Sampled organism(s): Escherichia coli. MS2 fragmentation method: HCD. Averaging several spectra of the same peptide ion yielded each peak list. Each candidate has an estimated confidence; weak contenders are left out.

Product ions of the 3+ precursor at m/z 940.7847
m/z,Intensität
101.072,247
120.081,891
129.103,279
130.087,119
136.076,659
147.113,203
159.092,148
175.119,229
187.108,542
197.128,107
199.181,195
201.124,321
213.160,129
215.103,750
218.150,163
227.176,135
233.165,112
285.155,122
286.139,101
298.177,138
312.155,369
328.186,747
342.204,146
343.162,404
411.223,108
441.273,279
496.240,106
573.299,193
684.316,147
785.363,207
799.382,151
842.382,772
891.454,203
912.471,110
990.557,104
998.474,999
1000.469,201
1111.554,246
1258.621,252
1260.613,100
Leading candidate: DVQLDDLLSDYDAVFLGVGTYQSMR [high]
Modifications: none
Molecular formula: C124H190N30O43S
Theoretical neutral mass: 2819.3324 Da
Matched intensity: 66%
Bonds covered: 11 of 24
Source protein: Glutamate synthase [NADPH] small chain (gltD, P09832)
Stretches of unproven order: D1-V2, L4-L7, S9-V14, G17-V18, Y21-M24
Marked peaks: 175.119 y1+, 684.316 y5+, 785.363 y6+, 842.382 y7+, 998.474 y9+, 1111.554 y10+, 1258.621 y11+, 215.103 b2+, 343.162 b3+, 799.382 b7+, 912.471 b8+, 187.108 a2+, 199.181 LL-CO internal, 201.124 LS internal, 227.176 LL internal, 286.139 DAV internal, 342.204 DLL internal, 101.072 Q immonium, 120.081 F immonium, 136.076 Y immonium